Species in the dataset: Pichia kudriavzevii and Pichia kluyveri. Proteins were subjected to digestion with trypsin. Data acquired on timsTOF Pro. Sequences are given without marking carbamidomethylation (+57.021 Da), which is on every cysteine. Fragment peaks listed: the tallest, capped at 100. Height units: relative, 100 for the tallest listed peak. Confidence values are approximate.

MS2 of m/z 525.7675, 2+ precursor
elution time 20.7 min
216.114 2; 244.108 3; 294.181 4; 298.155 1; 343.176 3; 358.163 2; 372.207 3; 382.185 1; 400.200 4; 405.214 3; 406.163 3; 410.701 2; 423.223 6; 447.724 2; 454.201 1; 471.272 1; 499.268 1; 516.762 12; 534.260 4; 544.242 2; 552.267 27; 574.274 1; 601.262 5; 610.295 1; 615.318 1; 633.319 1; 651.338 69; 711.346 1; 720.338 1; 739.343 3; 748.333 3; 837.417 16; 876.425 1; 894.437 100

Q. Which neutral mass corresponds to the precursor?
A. In daltons, 1049.520, from (m/z − 1.00728) × 2.

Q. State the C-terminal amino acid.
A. K = lysine.

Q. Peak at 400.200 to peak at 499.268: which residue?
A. The gap is 99.068, which matches valine (V), residue mass 99.068.

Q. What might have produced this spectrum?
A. GVGWVEEFK
Confidence: 99%

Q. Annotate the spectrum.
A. 294.181 = y2; 423.223 = y3; 552.267 = y4; 651.338 = y5; 837.417 = y6; 894.437 = y7; 447.724 = y7++; 400.200 = b4; 499.268 = b5; 405.214 = y3-H2O; 534.260 = y4-H2O; 633.319 = y5-H2O; 410.701 = y6-NH3++; 876.425 = y7-H2O; 382.185 = b4-H2O; 610.295 = b6-H2O; 739.343 = b7-H2O; 471.272 = a5; 516.762 = parent-H2O++; 216.114 = internal GW-CO; 244.108 = internal GW; 343.176 = internal VGW; 358.163 = internal VEE; 406.163 = internal EEF; 544.242 = internal WVEE

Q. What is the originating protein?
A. 3-phytase A (BOH78_5018, A0A1V2LFD4, Pichia kudriavzevii), residues 351 to 359 (shared; other genes: 6).

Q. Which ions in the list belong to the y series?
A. y2, y3, y4, y5, y6 and y7.